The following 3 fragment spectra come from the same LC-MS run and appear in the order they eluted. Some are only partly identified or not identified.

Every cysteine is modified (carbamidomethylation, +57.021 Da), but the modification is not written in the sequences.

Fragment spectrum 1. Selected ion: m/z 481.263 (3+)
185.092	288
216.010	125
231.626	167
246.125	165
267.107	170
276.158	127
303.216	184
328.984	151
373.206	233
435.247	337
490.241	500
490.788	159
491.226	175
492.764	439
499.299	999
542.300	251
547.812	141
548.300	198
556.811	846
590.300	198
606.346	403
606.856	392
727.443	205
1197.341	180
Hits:
* ETVDNRPLVDRK (fairly confident)
Modified residues: none
Peak annotations: y(2) 303.216; y(8)-NH3++ 490.788; y(8)++ 499.299; y(9)-H2O++ 547.812; y(9)-NH3++ 548.300; y(9)++ 556.811; y(10)++ 606.346; y(6) 727.443

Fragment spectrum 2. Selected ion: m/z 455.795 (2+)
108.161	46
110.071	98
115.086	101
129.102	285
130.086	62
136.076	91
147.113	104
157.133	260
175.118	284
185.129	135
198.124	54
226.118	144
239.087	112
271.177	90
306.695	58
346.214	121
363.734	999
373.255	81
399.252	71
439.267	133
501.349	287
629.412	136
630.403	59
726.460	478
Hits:
* LAPQKVVR (confident)
Modified residues: none
Peak annotations: a(2) 157.133; y(1) 175.118; b(2) 185.129; internal-PQ-CO 198.124; internal-PQ 226.118; y(5)-NH3++ 306.695; y(6)++ 363.734; y(3) 373.255; y(7)++ 399.252; y(4) 501.349; y(5) 629.412; y(6) 726.460

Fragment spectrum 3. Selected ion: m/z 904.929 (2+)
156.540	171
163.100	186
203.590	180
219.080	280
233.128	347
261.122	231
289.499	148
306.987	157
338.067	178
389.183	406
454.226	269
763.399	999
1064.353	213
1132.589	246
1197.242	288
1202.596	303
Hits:
* M[Oxidation]APYQGPDAVPGALDYK (tentative)
Peak annotations: b(2) 219.080; internal-PYQ 389.183; internal-PGALD 454.226; y(7) 763.399; y(12) 1202.596

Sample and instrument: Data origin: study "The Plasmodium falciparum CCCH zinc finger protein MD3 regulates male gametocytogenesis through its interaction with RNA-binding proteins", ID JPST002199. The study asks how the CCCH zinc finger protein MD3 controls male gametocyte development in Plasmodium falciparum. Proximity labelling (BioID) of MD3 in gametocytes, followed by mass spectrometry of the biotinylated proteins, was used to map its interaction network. Experimental condition: organism: Plasmodium falciparum. The proteins underwent trypsin digestion. Spectra were acquired by HCD fragmentation.